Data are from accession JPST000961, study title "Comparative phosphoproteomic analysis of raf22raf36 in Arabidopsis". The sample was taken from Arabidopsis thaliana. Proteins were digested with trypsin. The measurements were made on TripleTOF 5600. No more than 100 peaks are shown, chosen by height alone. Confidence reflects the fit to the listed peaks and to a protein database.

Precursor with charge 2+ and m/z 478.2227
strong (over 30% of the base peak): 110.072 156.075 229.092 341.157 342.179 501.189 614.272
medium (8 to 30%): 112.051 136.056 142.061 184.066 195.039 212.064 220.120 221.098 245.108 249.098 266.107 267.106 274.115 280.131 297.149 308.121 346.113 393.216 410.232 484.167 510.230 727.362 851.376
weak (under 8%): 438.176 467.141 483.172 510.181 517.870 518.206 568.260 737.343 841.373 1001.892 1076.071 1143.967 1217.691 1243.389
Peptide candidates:
  NNLIC(cam)GQH	0.99
Modifications: carbamidomethylation on C5
Formula: C38H62N14O13S
Theoretical neutral mass: 954.4341 Da
Matched intensity: 60%
Bond coverage: 5 of 7
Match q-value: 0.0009
Neutral mass: 954.431 Da
Cleavage: one end was not made by the enzyme
Residues whose order the peaks leave open: G6-Q7
Fragment annotation: y1 at 156.075, y3 at 341.157, y4 at 501.189, y5 at 614.272, y6 at 727.362, b2 at 229.092, b3 at 342.179, y2-NH3 at 267.106, y4-NH3 at 484.167, b2-NH3 at 212.064, immonium H at 110.072